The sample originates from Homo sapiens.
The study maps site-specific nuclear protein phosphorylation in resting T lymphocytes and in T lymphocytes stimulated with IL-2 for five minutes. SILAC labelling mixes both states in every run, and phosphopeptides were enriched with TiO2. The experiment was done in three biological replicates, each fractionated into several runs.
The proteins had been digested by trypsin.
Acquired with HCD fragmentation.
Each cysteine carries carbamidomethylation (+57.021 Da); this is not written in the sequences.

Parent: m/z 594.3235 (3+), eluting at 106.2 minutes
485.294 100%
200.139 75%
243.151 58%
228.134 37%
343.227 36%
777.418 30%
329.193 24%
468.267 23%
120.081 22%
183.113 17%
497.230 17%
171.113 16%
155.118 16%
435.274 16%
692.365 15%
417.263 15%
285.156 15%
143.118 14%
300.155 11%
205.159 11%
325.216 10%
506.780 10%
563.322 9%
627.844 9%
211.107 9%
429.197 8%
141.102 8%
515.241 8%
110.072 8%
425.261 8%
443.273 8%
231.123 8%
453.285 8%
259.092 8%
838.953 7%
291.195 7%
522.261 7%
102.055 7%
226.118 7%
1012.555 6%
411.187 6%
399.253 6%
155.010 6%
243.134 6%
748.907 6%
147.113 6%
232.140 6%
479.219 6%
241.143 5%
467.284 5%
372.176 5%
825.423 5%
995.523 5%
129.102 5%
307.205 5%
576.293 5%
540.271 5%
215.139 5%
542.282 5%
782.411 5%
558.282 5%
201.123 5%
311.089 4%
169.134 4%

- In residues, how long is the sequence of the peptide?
  Number of residues: 16.

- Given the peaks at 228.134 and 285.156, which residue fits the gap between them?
  Delta = 57.022; match: glycine (G) (residue mass 57.021).

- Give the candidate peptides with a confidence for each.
  NLGLEELGIELDPRGR
Probability correct: 99%

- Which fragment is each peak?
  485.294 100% y4
200.139 75% a2
243.151 58% y4++
228.134 37% b2
343.227 36% ?
777.418 30% y14++
329.193 24% ?
468.267 23% y4-NH3
120.081 22% ?
183.113 17% ?
497.230 17% ?
171.113 16% int. LG
155.118 16% ?
435.274 16% ?
692.365 15% y12++
417.263 15% ?
285.156 15% b3
143.118 14% int. LG-CO
300.155 11% int. GLE
205.159 11% ?
325.216 10% ?
506.780 10% y9++
563.322 9% y10++
627.844 9% y11++
211.107 9% b2-NH3
429.197 8% int. GLEE
141.102 8% ?
515.241 8% ?
110.072 8% ?
425.261 8% ?
443.273 8% ?
231.123 8% ?
453.285 8% ?
259.092 8% int. EE
838.953 7% ?
291.195 7% ?
522.261 7% ?
102.055 7% Imm-E
226.118 7% ?
1012.555 6% y9
411.187 6% ?
399.253 6% ?
155.010 6% ?
243.134 6% int. LE
748.907 6% y13++
147.113 6% ?
232.140 6% y2
479.219 6% ?
241.143 5% ?
467.284 5% y4-H2O
372.176 5% int. LEE
825.423 5% y7-NH3
995.523 5% y9-NH3
129.102 5% ?
307.205 5% ?
576.293 5% ?
540.271 5% ?
215.139 5% int. LE-CO
542.282 5% ?
782.411 5% ?
558.282 5% ?
201.123 5% ?
311.089 4% ?
169.134 4% ?

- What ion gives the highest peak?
  m/z 485.294 represents y4, namely the last 4 residues (PRGR), charge 1+.

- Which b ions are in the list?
  b2 and b3.